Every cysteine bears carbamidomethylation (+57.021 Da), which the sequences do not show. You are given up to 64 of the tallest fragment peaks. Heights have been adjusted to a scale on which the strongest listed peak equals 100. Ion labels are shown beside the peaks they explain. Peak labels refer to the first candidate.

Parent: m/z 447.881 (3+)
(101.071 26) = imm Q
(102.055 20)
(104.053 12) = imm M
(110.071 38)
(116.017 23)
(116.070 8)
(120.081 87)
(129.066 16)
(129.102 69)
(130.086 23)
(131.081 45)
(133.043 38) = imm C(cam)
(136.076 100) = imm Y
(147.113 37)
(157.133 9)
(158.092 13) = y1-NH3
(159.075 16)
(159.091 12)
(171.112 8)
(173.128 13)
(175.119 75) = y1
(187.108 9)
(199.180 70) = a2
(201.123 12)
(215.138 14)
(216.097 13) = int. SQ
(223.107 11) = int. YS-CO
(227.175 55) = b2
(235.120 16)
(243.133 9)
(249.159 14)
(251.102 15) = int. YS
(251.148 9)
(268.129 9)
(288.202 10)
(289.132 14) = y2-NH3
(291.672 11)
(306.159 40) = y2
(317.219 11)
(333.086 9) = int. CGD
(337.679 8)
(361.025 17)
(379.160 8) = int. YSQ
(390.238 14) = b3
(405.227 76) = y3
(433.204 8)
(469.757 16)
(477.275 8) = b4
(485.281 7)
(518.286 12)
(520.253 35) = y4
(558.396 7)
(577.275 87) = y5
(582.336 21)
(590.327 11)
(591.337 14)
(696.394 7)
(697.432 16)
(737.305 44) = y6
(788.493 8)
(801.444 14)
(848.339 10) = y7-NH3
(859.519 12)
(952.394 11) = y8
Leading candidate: ILYSQCGDVMR (0.99)
Mods: only the fixed ones
Chemical formula: C56H92N16O18S2
Protein match: Myosin light polypeptide 6 (Myl6, Q60605)
Species: Mus musculus
Precursor neutral mass: 1340.621 Da

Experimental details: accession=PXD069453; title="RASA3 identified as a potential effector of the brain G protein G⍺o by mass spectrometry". Source species: Mus musculus. Sample conditions: material: whole brain lysate immunoprecipitate; treatment: anti-Gαo IP, GTPγS; dose: 100 µM nucleotide; extract: gel plug in-gel tryptic digest. Proteolysis: trypsin. These are HCD spectra acquired on Q Exactive Plus.